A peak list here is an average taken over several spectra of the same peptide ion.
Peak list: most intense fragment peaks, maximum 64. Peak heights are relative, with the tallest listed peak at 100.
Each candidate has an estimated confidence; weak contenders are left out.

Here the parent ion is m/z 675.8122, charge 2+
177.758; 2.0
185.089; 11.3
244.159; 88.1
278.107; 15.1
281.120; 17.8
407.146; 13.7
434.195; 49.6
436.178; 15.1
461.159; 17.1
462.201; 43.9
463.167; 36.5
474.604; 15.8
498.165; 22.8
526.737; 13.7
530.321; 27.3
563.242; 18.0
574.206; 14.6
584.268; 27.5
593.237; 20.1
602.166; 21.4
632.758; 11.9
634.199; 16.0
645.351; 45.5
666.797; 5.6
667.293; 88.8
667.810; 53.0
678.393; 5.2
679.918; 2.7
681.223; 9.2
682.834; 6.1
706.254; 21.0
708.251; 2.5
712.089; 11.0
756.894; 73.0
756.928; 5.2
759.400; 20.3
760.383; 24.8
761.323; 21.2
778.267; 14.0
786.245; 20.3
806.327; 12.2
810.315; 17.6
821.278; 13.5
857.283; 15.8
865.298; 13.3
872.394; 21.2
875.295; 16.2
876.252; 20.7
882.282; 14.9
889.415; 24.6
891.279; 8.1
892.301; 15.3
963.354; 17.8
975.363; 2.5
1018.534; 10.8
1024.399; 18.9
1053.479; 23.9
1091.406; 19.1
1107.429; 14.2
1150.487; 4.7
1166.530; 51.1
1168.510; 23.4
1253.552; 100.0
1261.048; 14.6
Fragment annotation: b_2 (185.09) | y_2 (244.16) | NY internal (278.11) | b_3-H2O (281.12) | NYE internal (407.15) | a_4 (434.20) | b_4 (462.20) | y_9^2+ (526.74) | y_5 (530.32) | b_5-NH3 (574.21) | y_6 (645.35) | p-H2O^2+ (666.80) | p-NH3^2+ (667.29) | b_6 (706.25) | y_7 (760.38) | b_7 (821.28) | y_8-NH3 (872.39) | b_8-NH3 (875.30) | y_8 (889.42) | b_8 (892.30) | b_10 (1107.43) | y_10 (1166.53) | y_11 (1253.55)
Proposed peptide: PSNYEDDASKPK
Probability correct: 0.99
Alternative assignments: n/a
Modified residues: none | Monoisotopic mass: 1349.6099 Da | Order taken from the database: S9-K10, P11-K12

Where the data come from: Species of origin: Zea mays. Tandem mass spectra were obtained by CID.